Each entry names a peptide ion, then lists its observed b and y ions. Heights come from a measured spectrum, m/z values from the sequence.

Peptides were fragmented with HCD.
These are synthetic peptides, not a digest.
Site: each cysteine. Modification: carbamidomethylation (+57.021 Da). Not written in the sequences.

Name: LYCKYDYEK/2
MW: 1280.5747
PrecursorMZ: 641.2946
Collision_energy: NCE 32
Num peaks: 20
147.113 50 y1
276.155 16 y2
277.155 34 b2
422.189 1 b6^2
423.206 4 y6^2
437.185 18 b3
439.219 44 y3
503.221 76 y7^2
503.721 29 b7^2
554.246 31 y4
565.280 3 b4
584.753 74 y8^2
717.309 69 y5
728.344 6 b5
843.371 14 b6
845.404 55 y6
1005.435 100 y7
1006.434 45 b7
1135.476 3 b8
1168.498 25 y8

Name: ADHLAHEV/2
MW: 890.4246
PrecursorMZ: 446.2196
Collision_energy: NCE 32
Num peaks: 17
118.086 24 y1
187.071 11 b2
247.129 9 y2
323.159 100 b6^2
324.130 94 b3
353.188 75 y6^2
384.188 44 y3
387.680 62 b7^2
410.701 26 y7^2
437.214 78 b4
455.225 41 y4
508.251 76 b5
568.309 39 y5
645.310 49 b6
705.368 15 y6
774.353 7 b7
820.395 4 y7

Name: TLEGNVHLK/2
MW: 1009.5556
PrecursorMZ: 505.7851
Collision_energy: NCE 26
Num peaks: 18
147.113 4 y1
215.139 36 b2
260.197 4 y2
334.198 1 y6^2
344.182 4 b3
397.256 5 y3
398.719 7 y7^2
401.203 1 b4
455.261 11 y8^2
496.324 2 y4
515.246 1 b5
610.367 2 y5
614.314 1 b6
667.389 29 y6
751.373 4 b7
796.431 100 y7
864.457 3 b8
909.515 3 y8

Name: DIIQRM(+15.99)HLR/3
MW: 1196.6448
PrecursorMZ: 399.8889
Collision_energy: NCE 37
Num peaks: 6
175.119 100 y1
213.135 4 y3^2
288.203 19 y2
425.262 20 y3
428.732 10 y6^2
485.274 25 y7^2

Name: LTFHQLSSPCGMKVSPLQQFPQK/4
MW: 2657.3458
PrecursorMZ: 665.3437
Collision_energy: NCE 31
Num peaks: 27
147.113 34 y1
215.139 24 b2
275.171 12 y2
372.224 100 y3
493.277 12 y8^2
499.266 13 b4
506.267 18 b9^2
519.293 39 y4
582.301 72 y15^3
627.325 41 b5
647.351 51 y5
740.409 33 b6
744.406 26 y13^2
766.389 10 y20^3
775.410 56 y6
824.421 32 y14^2
827.441 23 b7
837.411 29 b15^2
849.095 15 y22^3
872.947 46 y15^2
888.494 14 y7
914.473 35 b8
916.463 17 y16^2
942.479 23 b17^2
985.547 16 y8
1011.526 11 b9
1072.579 17 y9

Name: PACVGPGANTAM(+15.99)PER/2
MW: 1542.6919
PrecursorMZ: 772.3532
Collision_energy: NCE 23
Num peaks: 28
169.097 6 b2
175.119 10 y1
329.128 60 b3
401.214 44 y3
428.196 68 b4
485.218 58 b5
530.248 4 y10^2
548.250 10 y4
558.759 8 y11^2
608.293 2 y12^2
619.287 5 y5
639.292 4 b7
688.308 54 y13^2
710.329 14 b8
720.334 8 y6
723.827 10 y14^2
824.372 5 b9
834.377 21 y7
905.415 7 y8
925.420 3 b10
962.436 3 y9
996.457 5 b11
1059.489 80 y10
1116.510 100 y11
1143.492 19 b12
1215.579 27 y12
1369.588 2 b14
1375.609 2 y13

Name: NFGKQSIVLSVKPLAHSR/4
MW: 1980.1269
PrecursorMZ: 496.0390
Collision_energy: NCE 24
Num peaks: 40
175.119 1 y1
200.109 4 y3^2
235.627 1 y4^2
262.119 9 b2
262.151 3 y2
319.140 1 b3
331.666 4 b6^2
332.198 4 y9^3
340.696 3 y6^2
369.893 19 y10^3
388.208 10 b7^2
399.210 4 y3
402.915 22 y11^3
404.743 7 y7^2
437.743 11 b8^2
440.610 2 y12^3
447.235 2 b4
454.277 7 y8^2
469.621 2 y13^3
494.285 5 b9^2
497.793 72 y9^2
512.307 5 y14^3
537.801 1 b10^2
554.335 100 y10^2
555.005 2 y15^3
574.002 52 b16^3
574.012 52 y16^3
583.331 1 y5
603.870 70 y11^2
623.035 13 y17^3
651.382 8 b12^2
660.411 2 y12^2
662.326 14 b6
680.384 19 y6
703.928 3 y13^2
767.957 4 y14^2
775.410 21 b7
808.479 2 y7
874.478 10 b8
987.562 1 b9

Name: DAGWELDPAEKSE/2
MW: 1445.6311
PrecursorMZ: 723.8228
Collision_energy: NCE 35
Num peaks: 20
148.060 8 y1
187.071 30 b2
235.092 12 y2
330.664 2 y6^2
363.187 57 y3
388.177 1 y7^2
430.172 15 b4
492.230 21 y4
509.240 1 y9^2
559.215 15 b5
563.267 8 y5
660.320 100 y6
672.299 2 b6
775.347 12 y7
787.326 1 b7
888.431 7 y8
955.416 1 b9
1017.474 9 y9
1203.553 1 y10
1260.574 1 y11

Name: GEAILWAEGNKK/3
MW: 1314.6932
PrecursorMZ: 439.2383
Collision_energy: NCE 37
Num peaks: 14
147.113 36 y1
187.071 99 b2
258.108 27 b3
275.208 26 y2
323.680 3 y6^2
371.193 10 b4
389.251 17 y3
416.719 11 y7^2
446.272 47 y4
473.261 6 y8^2
575.315 34 y5
646.352 100 y6
832.431 57 y7
945.515 22 y8

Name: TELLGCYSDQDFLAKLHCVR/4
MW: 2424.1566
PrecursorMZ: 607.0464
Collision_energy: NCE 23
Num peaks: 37
175.119 1 y1
231.098 86 b2
342.684 1 y5^2
344.182 47 b3
381.887 1 y9^3
406.732 2 y6^2
420.229 1 y10^3
434.218 2 y3
442.250 5 y7^2
457.266 15 b4
462.915 4 y11^3
498.792 9 y8^2
501.258 7 y12^3
514.287 4 b5
530.268 9 y13^3
571.277 4 y4
572.326 16 y9^2
584.623 10 y14^3
629.840 23 y10^2
637.966 17 y15^3
656.973 71 y16^3
674.318 13 b6
684.361 3 y5
693.869 16 y11^2
694.668 62 y17^3
732.363 100 y18^3
751.383 30 y12^2
775.377 3 y19^3
794.899 48 y13^2
812.456 1 y6
837.381 4 b7
876.430 34 y14^2
924.413 1 b8
956.446 4 y15^2
984.956 28 y16^2
1039.440 1 b9
1041.498 1 y17^2

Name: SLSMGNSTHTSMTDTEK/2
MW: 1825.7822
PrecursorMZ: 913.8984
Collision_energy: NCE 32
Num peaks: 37
147.113 42 y1
201.123 51 b2
276.155 19 y2
288.155 65 b3
377.203 50 y3
458.203 8 b9^2
476.217 5 b5
492.230 24 y4
525.232 8 y9^2
575.756 3 y10^2
593.278 25 y5
619.272 8 y11^2
676.293 16 y12^2
677.292 3 b7
704.804 30 y13^2
724.318 21 y6
770.324 53 y14^2
778.340 6 b8
811.350 53 y7
813.840 100 y15^2
870.382 10 y16^2
912.398 71 y8
915.399 18 b9
1016.447 12 b10
1049.457 58 y9
1103.479 9 b11
1150.505 37 y10
1234.519 8 b12
1237.536 40 y11
1335.567 4 b13
1351.579 21 y12
1408.601 59 y13
1450.594 20 b14
1539.641 15 y14
1551.641 7 b15
1626.673 26 y15
1680.684 7 b16

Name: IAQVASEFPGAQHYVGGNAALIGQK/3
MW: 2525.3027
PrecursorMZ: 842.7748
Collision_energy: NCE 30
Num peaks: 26
147.113 10 y1
185.128 20 b2
275.171 3 y2
313.187 84 b3
332.193 38 y3
412.255 13 b4
445.277 18 y4
483.293 7 b5
558.361 7 y5
664.359 4 y13^2
699.367 3 b7
763.907 8 y15^2
792.418 9 y16^2
840.944 100 y17^2
871.500 3 y9
914.479 33 y18^2
928.521 27 y10
979.000 15 y19^2
1022.516 41 y20^2
1027.589 14 y11
1058.035 70 y21^2
1107.569 28 y22^2
1190.653 13 y12
1207.117 5 y24^2
1327.712 12 y13
1680.882 8 y17

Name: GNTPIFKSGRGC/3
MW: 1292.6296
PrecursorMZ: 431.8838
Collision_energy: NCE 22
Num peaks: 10
172.072 23 b2
273.119 12 b3
332.663 12 y6^2
406.198 10 y7^2
449.193 9 y4
462.740 15 y8^2
511.266 100 y9^2
536.225 15 y5
561.790 87 y10^2
811.388 9 y7

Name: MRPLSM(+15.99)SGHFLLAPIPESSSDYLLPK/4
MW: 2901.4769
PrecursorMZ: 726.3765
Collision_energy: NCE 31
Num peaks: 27
147.113 4 y1
244.166 44 y2
288.149 3 b2
357.250 9 y3
498.286 2 b4
507.236 19 b9^2
580.771 44 b10^2
618.311 44 y11^2
633.397 5 y5
637.313 74 b11^2
693.855 74 b12^2
729.373 100 b13^2
748.424 2 y6
777.900 15 b14^2
834.442 17 b15^2
835.456 17 y7
876.407 3 b8
922.488 8 y8
947.489 3 b17^2
1009.520 25 y9
1013.466 3 b9
1042.557 2 y19^2
1138.563 9 y10
1160.534 3 b10
1235.615 21 y11
1386.702 2 b12
1457.739 4 b13